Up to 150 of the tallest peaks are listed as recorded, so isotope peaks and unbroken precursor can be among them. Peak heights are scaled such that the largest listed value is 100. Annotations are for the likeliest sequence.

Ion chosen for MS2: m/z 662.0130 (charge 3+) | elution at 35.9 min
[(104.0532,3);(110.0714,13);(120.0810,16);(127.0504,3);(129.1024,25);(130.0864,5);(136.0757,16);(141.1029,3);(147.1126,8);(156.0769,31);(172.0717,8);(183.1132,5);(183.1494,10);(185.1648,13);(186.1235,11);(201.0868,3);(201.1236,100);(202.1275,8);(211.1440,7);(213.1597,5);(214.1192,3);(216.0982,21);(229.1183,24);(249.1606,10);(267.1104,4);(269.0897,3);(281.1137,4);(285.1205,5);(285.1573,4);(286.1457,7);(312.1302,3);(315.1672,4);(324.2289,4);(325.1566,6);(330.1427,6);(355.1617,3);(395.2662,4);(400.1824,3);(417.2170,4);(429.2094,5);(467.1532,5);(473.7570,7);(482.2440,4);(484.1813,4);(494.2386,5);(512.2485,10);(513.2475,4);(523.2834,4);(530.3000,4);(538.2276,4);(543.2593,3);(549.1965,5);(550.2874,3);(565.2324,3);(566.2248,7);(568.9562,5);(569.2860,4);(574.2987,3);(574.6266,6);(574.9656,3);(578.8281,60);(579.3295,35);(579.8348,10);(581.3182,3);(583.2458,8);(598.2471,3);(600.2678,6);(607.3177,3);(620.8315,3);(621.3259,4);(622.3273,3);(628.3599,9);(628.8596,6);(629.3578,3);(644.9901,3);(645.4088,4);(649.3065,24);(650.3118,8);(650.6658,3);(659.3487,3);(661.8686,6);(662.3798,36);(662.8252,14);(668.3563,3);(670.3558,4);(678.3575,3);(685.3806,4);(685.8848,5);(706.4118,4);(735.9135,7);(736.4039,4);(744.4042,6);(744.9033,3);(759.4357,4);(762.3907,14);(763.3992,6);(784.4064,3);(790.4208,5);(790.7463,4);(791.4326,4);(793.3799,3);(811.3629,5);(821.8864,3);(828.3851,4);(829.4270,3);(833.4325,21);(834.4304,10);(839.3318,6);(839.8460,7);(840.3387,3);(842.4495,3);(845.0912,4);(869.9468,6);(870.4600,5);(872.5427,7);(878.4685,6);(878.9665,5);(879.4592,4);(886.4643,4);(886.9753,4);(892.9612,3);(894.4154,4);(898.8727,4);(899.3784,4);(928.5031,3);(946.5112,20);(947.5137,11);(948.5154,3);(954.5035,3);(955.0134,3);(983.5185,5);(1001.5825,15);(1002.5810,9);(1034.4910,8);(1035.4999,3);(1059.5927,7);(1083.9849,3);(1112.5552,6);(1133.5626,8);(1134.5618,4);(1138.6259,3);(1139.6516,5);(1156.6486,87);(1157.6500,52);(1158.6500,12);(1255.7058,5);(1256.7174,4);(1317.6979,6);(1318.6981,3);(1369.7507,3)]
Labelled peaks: {"110.0714": "Imm-H", "156.0769": "y1", "172.0717": "internal GN", "183.1494": "internal PI-CO", "186.1235": "internal NV-CO", "201.1236": "a2", "202.1275": "a2 iso1", "211.1440": "internal PI", "214.1192": "internal NV", "216.0982": "internal NT", "229.1183": "b2", "267.1104": "y2-H2O", "285.1205": "y2", "285.1573": "internal LGN", "312.1302": "internal NNT-H2O", "315.1672": "internal TNV", "324.2289": "internal PIL", "325.1566": "y5^2", "330.1427": "internal NNT", "395.2662": "internal PILA", "400.1824": "b4", "417.2170": "y7^2", "429.2094": "internal NTNV", "473.7570": "y8^2", "494.2386": "y4-H2O", "512.2485": "y4", "513.2475": "y4 iso1", "530.3000": "y9^2", "578.8281": "y10^2", "579.3295": "y10^2 iso1", "579.8348": "y10^2 iso2", "598.2471": "b6-NH3", "628.3599": "y11^2", "628.8596": "y11^2 iso1", "629.3578": "y11^2 iso2", "645.4088": "internal PILALH", "649.3065": "y5", "650.3118": "y5 iso1", "685.3806": "y12^2", "685.8848": "y12^2 iso1", "735.9135": "y13^2", "762.3907": "y6", "763.3992": "y6 iso1", "784.4064": "y14-NH3^2", "811.3629": "b8-NH3", "828.3851": "b8", "833.4325": "y7", "834.4304": "y7 iso1", "869.9468": "y16-NH3^2", "878.4685": "y16^2", "878.9665": "y16^2 iso1", "928.5031": "y8-H2O", "946.5112": "y8", "947.5137": "y8 iso1", "948.5154": "y8 iso2", "1059.5927": "y9", "1138.6259": "y10-H2O", "1156.6486": "y10", "1157.6500": "y10 iso1", "1158.6500": "y10 iso2", "1255.7058": "y11", "1256.7174": "y11 iso1", "1369.7507": "y12"}
Proposed peptide: DLGNNTNVPILALHNLEH 0.99
Modified residues: none
Theoretical neutral mass: 1983.0174 Da
Precursor error: -0.1 ppm
Explained intensity: 62%
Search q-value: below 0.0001
Organism: Cellulophaga lytica
Neutral mass: 1983.017 Da

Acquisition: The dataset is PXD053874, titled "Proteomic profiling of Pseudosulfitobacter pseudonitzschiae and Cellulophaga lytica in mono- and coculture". The study covers Cellulophaga lytica and Pseudosulfitobacter pseudonitzschiae. The sample: material: cells from agar colonies; medium: RMAR agar (1.2% agar). Enzymatic digestion was performed using trypsin. Acquisition: HCD on Orbitrap Exploris 480.